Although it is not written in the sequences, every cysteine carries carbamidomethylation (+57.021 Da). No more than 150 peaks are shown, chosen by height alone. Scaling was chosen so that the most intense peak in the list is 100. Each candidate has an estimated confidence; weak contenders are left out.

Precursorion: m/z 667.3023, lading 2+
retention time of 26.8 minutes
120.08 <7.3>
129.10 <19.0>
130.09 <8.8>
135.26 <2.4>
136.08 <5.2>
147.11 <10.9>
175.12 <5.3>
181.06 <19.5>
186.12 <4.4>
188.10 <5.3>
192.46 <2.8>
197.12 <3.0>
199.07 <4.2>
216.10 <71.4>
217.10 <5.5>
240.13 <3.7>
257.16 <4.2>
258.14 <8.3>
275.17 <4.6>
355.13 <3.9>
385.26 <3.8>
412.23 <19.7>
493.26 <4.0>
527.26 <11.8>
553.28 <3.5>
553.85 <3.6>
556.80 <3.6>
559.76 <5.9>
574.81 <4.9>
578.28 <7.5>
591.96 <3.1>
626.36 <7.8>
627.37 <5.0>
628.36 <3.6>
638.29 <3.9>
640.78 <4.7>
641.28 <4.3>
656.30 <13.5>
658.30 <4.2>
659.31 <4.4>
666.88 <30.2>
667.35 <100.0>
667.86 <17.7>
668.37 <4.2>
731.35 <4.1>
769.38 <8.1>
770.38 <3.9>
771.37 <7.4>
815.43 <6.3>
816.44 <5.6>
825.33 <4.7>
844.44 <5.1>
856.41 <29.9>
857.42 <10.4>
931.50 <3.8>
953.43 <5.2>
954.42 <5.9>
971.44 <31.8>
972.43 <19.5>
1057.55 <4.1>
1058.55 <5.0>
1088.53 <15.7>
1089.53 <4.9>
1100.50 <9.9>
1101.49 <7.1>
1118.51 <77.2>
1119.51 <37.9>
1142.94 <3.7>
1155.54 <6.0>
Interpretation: SQFDSLEDHQK
Conf.: 0.99
Modified residues: none | Calculated monoisotopic mass: 1332.5946 Da | Bond coverage: 9 of 10 | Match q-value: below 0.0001 | Source protein: DnaJ homolog subfamily C member 25 (DNAJC25, Q9H1X3) | Residues: 295-305 | Taxon: Homo sapiens | Order not fixed by the main ion series: S1-Q2
Matched peaks: [(120.08, "Imm-F"), (129.10, "y1-H2O"), (130.09, "y1-NH3"), (147.11, "y1"), (188.10, "a2"), (199.07, "b2-NH3"), (216.10, "b2"), (217.10, "b2 iso1"), (257.16, "y2-H2O"), (258.14, "y2-NH3"), (275.17, "y2"), (412.23, "y3"), (527.26, "y4"), (559.76, "y9 2+"), (638.29, "y5-H2O"), (656.30, "y5"), (658.30, "precursor-H2O 2+"), (769.38, "y6"), (770.38, "y6 iso1"), (856.41, "y7"), (857.42, "y7 iso1"), (953.43, "y8-H2O"), (954.42, "y8-NH3"), (971.44, "y8"), (1100.50, "y9-H2O"), (1101.49, "y9-NH3"), (1118.51, "y9"), (1119.51, "y9 iso1")]

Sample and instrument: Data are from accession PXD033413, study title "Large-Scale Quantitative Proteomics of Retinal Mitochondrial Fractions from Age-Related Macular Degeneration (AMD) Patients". Species: Homo sapiens. Sample conditions: material: retinal pigment epithelium, organelle-enriched fraction; clinical group: no AMD (Minnesota Grading System stage 1). Enzymatic digestion was performed using trypsin. MS instrument: Orbitrap Fusion Lumos.